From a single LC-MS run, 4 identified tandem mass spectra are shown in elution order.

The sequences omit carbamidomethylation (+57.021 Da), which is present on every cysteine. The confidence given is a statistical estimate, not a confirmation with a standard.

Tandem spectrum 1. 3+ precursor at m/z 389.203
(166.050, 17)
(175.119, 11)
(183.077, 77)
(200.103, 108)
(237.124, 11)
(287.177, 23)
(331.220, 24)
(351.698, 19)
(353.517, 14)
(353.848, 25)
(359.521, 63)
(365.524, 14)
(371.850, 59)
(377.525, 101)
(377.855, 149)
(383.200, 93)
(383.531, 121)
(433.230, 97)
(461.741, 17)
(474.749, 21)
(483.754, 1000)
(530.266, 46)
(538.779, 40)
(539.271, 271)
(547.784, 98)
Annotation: 175.12 y1; 183.08 b2-NH3; 200.10 b2; 287.18 y4++; 331.22 y2; 351.70 y5++; 365.52 y8+++; 383.20 prec-H2O+++; 383.53 prec-NH3+++; 433.23 y6++; 474.75 y7-H2O++; 483.75 y7++; 538.78 y8-H2O++; 539.27 y8-NH3++; 547.78 y8++
Possible sequences:
#1 AQTYELERR: firm
Modifications: none
Calculated mass: 1164.5887 Da
Share of listed intensity explained: 80%
Bonds covered: 7 of 8
Observed mass: 1164.587 Da

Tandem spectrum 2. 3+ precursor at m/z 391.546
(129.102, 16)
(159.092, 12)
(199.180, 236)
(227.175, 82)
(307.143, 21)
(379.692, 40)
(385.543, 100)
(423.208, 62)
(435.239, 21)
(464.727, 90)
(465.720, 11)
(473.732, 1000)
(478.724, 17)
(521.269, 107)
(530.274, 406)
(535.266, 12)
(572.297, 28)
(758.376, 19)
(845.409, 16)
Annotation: 129.10 y1-H2O; 159.09 imm W; 199.18 a2; 227.18 b2; 307.14 y2; 379.69 y5++; 385.54 prec-H2O+++; 423.21 y6++; 435.24 y3; 464.73 y7-H2O++; 473.73 y7++; 521.27 y8-H2O++; 530.27 y8++; 572.30 y4; 758.38 y5; 845.41 y6
Possible sequences:
#1 LLTSWHKCK: firm
Modifications: only the fixed ones
Calculated mass: 1171.6172 Da
Share of listed intensity explained: 98%
Bonds covered: 7 of 8
Observed mass: 1171.616 Da

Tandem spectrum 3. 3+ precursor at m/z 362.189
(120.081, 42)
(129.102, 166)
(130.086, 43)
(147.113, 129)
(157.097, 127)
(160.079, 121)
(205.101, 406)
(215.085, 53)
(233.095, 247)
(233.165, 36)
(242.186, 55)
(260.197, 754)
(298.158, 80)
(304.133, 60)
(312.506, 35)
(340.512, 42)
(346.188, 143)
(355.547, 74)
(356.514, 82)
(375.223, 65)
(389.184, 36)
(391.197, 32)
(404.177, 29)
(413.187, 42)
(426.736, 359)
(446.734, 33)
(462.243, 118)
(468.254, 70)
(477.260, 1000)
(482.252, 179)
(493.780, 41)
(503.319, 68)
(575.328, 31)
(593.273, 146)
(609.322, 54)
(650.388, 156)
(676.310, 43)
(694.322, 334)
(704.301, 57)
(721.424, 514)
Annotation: 120.08 imm F; 129.10 y1-H2O; 130.09 y1-NH3; 147.11 y1; 205.10 a2; 215.09 b2-H2O; 233.10 b2; 242.19 y2-H2O; 260.20 y2; 304.13 int. TMA; 356.51 prec-NH3+++; 375.22 y3; 391.20 int. FKD; 404.18 b7-H2O++; 413.19 b7++; 426.74 y7++; 468.25 y8-H2O++; 477.26 y8++; 503.32 y4; 650.39 y5; 721.42 y6
Possible sequences:
#1 MTMAFKDLK: firm
Modifications: none
Calculated mass: 1083.5457 Da
Share of listed intensity explained: 72%
Bonds covered: 8 of 8
Observed mass: 1083.545 Da

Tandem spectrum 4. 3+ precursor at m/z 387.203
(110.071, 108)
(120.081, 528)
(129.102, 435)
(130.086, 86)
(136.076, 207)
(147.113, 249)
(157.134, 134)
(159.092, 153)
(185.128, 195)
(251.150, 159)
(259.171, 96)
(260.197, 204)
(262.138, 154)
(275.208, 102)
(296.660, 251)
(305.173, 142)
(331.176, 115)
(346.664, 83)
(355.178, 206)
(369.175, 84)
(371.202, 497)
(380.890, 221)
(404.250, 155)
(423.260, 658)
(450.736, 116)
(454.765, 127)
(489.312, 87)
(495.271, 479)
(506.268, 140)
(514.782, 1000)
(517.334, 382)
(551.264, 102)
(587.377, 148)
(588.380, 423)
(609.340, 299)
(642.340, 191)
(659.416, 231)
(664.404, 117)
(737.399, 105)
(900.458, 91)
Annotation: 129.10 y1-H2O; 130.09 y1-NH3; 136.08 imm Y; 147.11 y1; 159.09 imm W; 260.20 y2; 296.66 y4-NH3++; 305.17 y4++; 369.18 b6++; 423.26 y3; 450.74 y7++; 506.27 y8-NH3++; 514.78 y8++; 551.26 b5; 609.34 y4; 737.40 y6; 900.46 y7
Possible sequences:
#1 MKYGAWYLK: firm
Modifications: none
Calculated mass: 1158.5896 Da
Share of listed intensity explained: 47%
Bonds covered: 7 of 8
Observed mass: 1158.587 Da

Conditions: Sample details: run type: standard. Fragmentation was carried out by HCD. Source: synthetic peptides.